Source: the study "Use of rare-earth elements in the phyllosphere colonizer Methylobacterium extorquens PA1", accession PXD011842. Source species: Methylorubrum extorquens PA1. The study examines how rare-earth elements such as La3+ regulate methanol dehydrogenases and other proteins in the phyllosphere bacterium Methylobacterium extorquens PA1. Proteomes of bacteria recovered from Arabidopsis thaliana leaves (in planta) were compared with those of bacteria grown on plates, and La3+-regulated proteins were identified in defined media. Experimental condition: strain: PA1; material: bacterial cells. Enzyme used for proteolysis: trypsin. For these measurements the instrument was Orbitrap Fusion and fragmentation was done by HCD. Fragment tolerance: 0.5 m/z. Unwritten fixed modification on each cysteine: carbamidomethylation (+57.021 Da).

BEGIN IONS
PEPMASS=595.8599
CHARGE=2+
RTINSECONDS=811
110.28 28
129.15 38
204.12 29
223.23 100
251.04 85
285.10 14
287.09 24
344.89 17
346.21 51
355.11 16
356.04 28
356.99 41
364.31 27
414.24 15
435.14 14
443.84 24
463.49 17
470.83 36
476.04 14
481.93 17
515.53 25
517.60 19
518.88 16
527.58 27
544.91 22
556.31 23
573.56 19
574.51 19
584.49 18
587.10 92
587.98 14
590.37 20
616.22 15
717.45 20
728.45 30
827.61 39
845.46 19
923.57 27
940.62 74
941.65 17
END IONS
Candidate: HIIVATGARPR
Conf.: firm, 99%
Not ruled out: none
Error: +0.7 ppm; Bond coverage: 5 of 10; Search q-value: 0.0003; Measured neutral mass: 1189.705 Da
Labelled peaks: 223.23 = a2, 251.04 = b2, 346.21 = b3-18, 364.31 = b3, 414.24 = y8^2, 463.49 = b4, 470.83 = y9^2, 527.58 = y10^2, 556.31 = y5, 587.10 = precursor-18^2, 728.45 = y7, 827.61 = y8, 923.57 = y9-17, 940.62 = y9, 941.65 = y9 13C